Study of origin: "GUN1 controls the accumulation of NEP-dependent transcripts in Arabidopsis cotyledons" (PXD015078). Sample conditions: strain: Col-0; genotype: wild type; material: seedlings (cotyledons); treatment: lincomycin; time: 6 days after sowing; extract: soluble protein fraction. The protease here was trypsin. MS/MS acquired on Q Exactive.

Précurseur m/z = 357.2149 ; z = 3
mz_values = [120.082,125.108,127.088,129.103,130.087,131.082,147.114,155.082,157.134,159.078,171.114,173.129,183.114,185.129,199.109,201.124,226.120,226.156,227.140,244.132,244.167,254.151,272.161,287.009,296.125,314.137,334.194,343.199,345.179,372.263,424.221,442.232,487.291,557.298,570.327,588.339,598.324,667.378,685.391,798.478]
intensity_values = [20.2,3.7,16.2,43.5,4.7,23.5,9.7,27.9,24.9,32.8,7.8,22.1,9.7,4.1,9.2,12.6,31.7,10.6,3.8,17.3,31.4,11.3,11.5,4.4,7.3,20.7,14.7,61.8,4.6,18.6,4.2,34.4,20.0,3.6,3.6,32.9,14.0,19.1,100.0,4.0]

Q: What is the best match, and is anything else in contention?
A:
- LSALPTDKPK (0.99)

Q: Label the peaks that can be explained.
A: 129.103 [y1-H2O]; 130.087 [y1-NH3]; 131.082 [SA-CO internal]; 147.114 [y1]; 157.134 [AL-CO internal]; 159.078 [SA internal]; 171.114 [PT-CO internal]; 173.129 [a2]; 183.114 [b2-H2O]; 185.129 [AL internal]; 199.109 [PT internal]; 201.124 [b2]; 226.156 [y2-H2O]; 227.140 [y2-NH3]; 244.132 [DK internal]; 244.167 [y2]; 254.151 [b3-H2O]; 272.161 [b3]; 296.125 [PTD-H2O internal]; 314.137 [PTD internal]; 334.194 [y6-H2O(2+)]; 343.199 [y6(2+)]; 345.179 [TDK internal]; 372.263 [y3]; 442.232 [PTDK internal]; 487.291 [y4]; 570.327 [y5-H2O]; 588.339 [y5]; 667.378 [y6-H2O]; 685.391 [y6]; 798.478 [y7]

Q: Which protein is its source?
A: Isoleucine--tRNA ligase, cytoplasmic (At4g10320, F4JLM5), residues 265 to 274; it is shared, with other genes numbering 4.

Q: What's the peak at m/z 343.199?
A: The ion y6(2+) gives the peak at m/z 343.199; it corresponds to the last 6 residues (PTDKPK), charge 2+.